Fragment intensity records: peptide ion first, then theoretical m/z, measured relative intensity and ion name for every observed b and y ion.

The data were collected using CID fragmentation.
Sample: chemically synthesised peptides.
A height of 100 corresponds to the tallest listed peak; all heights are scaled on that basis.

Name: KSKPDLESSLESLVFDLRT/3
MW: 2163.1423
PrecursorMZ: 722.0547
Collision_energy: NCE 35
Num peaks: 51
216.1343 1 b2+
221.1446 1 b4++
252.6425 1 y4++
276.1666 5 y2+
278.6581 1 b5++
326.1767 1 y5++
335.2001 1 b6++
344.2292 2 b3+
389.2507 29 y3+
399.7214 2 b7++
432.2529 1 y7++
441.2820 1 b4+
443.2375 1 b8++
475.7689 1 y8++
486.7535 3 b9++
504.2776 21 y4+
540.2902 1 y9++
543.2955 7 b10++
556.3090 3 b5+
651.3328 100 b12++
651.3461 100 y5+
669.3930 4 b6+
707.8748 26 b13++
748.3856 10 y13++
750.4145 80 y6+
757.4091 99 b14++
798.4356 6 b7+
804.9276 1 y14++
830.9432 55 b15++
862.4411 1 y15++
863.4985 13 y7+
885.4677 3 b8+
888.4567 64 b16++
910.9675 1 y16++
944.9988 33 b17++
950.5306 22 y8+
972.4996 3 b9+
1018.5309 5 y18++
1023.0493 11 b18++
1079.5731 12 y9+
1085.5837 4 b10+
1192.6572 1 y10+
1214.6263 3 b11+
1279.6892 1 y11+
1301.6583 1 b12+
1366.7213 1 y12+
1414.7424 1 b13+
1495.7639 1 y13+
1513.8108 1 b14+
1608.8479 1 y14+
1723.8749 1 y15+

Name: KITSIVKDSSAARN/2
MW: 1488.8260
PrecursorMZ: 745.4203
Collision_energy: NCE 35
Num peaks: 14
543.3501 4 b5+
605.3002 62 y6+
624.8307 66 y12++
642.4185 18 b6+
679.3936 100 b13++
681.3728 62 y13++
720.3271 35 y7+
770.5134 9 b7+
848.4221 59 y8+
885.5404 28 b8+
947.4905 80 y9+
1060.5746 17 y10+
1147.6066 8 y11+
1248.6543 26 y12+

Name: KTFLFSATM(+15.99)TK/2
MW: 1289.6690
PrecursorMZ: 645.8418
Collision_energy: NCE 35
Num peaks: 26
230.1499 9 b2+
248.1605 6 y2+
284.1440 2 y5++
319.1891 1 b5++
377.2183 7 b3+
395.1959 7 y3+
398.2236 5 b7++
401.1942 6 y7++
448.7475 3 b8++
490.3024 25 b4+
496.2436 24 y4+
522.2651 11 b9++
531.2704 7 y9++
567.2807 25 y5+
572.7890 10 b10++
637.3708 100 b5+
654.3127 34 y6+
724.4028 9 b6+
795.4399 10 b7+
801.3811 96 y7+
896.4876 10 b8+
914.4652 41 y8+
1043.5231 11 b9+
1061.5336 59 y9+
1144.5707 25 b10+
1162.5813 76 y10+

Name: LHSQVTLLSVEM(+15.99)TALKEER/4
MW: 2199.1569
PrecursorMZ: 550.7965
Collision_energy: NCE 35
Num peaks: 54
175.1190 1 y1+
217.1057 2 y3++
225.4659 1 y5+++
249.1449 1 y6+++
251.1503 2 b2+
281.1532 1 y4++
283.1583 1 b5++
304.1616 2 y2+
333.6821 8 b6++
337.6952 3 y5++
338.1823 3 b3+
373.2138 1 y6++
374.8535 1 y9+++
390.2242 20 b7++
407.8763 3 y10+++
423.7376 2 y7++
433.2041 8 y3+
436.8870 12 y11+++
446.7662 37 b8++
466.2408 3 b4+
474.5817 18 y12+++
490.2822 12 b9++
497.2553 5 y8++
512.2764 7 y13+++
539.8164 6 b10++
545.9589 1 y14+++
561.7766 43 y9++
565.3093 3 b5+
578.9818 1 y15+++
604.3377 2 b11++
611.3108 30 y10++
621.6679 2 y16+++
650.6786 1 y17+++
654.8268 100 y11++
666.3569 5 b6+
674.3832 1 y5+
677.8554 1 b12++
696.3649 3 y18+++
711.3689 33 y12++
728.3792 1 b13++
745.4203 1 y6+
767.9109 11 y13++
779.4410 15 b7+
818.4348 3 y14++
820.4398 1 b15++
846.4680 1 y7+
867.9689 1 y15++
884.4873 1 b16++
892.5251 3 b8+
979.5571 1 b9+
1013.5299 1 b18++
1078.6255 1 b10+
1207.6681 1 b11+
1221.6144 1 y10+

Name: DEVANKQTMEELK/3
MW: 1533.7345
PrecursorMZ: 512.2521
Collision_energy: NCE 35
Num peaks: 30
147.1128 1 y1+
195.1234 1 y3++
245.0768 34 b2+
260.1969 8 y2+
325.1649 3 y5++
329.1638 2 b6++
344.1452 13 b3+
375.6888 5 y6++
389.2395 2 y3+
393.1931 5 b7++
415.1823 3 b4+
439.7180 5 y7++
443.7169 9 b8++
503.7655 46 y8++
518.2820 4 y4+
529.2253 1 b5+
560.7870 10 y9++
573.7584 3 b10++
596.3055 62 y10++
638.2797 56 b11++
645.8397 100 y11++
649.3225 10 y5+
657.3203 3 b6+
694.8218 6 b12++
750.3702 8 y6+
785.3788 2 b7+
878.4288 3 y7+
886.4265 2 b8+
1006.5237 1 y8+
1017.4670 1 b9+

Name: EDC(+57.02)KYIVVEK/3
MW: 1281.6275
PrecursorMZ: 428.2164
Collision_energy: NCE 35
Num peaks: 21
147.1128 4 y1+
188.1155 2 y3++
237.6497 18 y4++
245.0768 2 b2+
267.1049 1 b4++
276.1554 6 y2+
294.1918 8 y5++
375.2238 45 y3+
405.1786 9 b6++
439.7709 5 y7++
454.7128 2 b7++
474.2922 100 y4+
504.2469 2 b8++
519.7863 6 y8++
533.2025 2 b4+
577.2997 3 y9++
587.3763 18 y5+
696.2657 2 b5+
750.4396 1 y6+
809.3498 1 b6+
908.4182 1 b7+

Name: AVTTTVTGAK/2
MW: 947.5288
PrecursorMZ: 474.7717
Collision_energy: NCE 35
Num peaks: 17
147.1128 1 y1+
171.1128 22 b2+
218.1499 1 y2+
272.1605 8 b3+
275.1714 5 y3+
373.2082 3 b4+
376.2191 5 y4+
389.7189 22 y8++
439.2531 3 y9++
573.3243 3 b6+
576.3351 9 y6+
674.3719 2 b7+
677.3828 14 y7+
731.3934 1 b8+
778.4305 100 y8+
802.4305 2 b9+
877.4989 1 y9+